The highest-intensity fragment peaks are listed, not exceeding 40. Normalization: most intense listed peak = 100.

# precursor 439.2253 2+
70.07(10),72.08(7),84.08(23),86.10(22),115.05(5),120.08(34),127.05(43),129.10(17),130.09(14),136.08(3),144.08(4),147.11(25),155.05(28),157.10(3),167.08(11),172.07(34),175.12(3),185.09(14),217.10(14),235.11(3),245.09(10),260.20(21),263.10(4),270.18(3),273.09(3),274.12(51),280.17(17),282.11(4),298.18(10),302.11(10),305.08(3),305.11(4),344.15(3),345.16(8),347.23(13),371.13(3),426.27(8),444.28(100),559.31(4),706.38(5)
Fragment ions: 147.11 (y1), 260.20 (y2), 347.23 (y3), 444.28 (y4), 559.31 (y5), 706.38 (y6), 172.07 (b2), 129.10 (y1-H2O), 130.09 (y1-NH3), 426.27 (y4-H2O), 155.05 (b2-NH3), 302.11 (b3-NH3), 144.08 (a2), 157.10 (internal PS-CO), 167.08 (internal PS-H2O), 185.09 (internal PS), 235.11 (internal FD-CO), 263.10 (internal FD), 280.17 (internal PSI-H2O), 298.18 (internal PSI), 70.07 (imm(P)), 84.08 (imm(K-NH3)), 86.10 (imm(L/I)), 120.08 (imm(F))
Proposed sequence: GNFDPSIK - 99%
Formula: C39H60N10O13
Calculated monoisotopic mass: 876.4341 Da
Precursor error: +2.2 ppm
Intensity explained: 72%
Bond coverage: 6 of 7
Species: Sordaria macrospora
Measured neutral mass: 876.436 Da
Residues the ladder does not order: G1-N2

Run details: Sample species: Sordaria macrospora. Sample details: genotype: wild type; medium: SWG medium. The proteins were cleaved with trypsin. Recorded with HCD fragmentation (instrument: Q Exactive HF).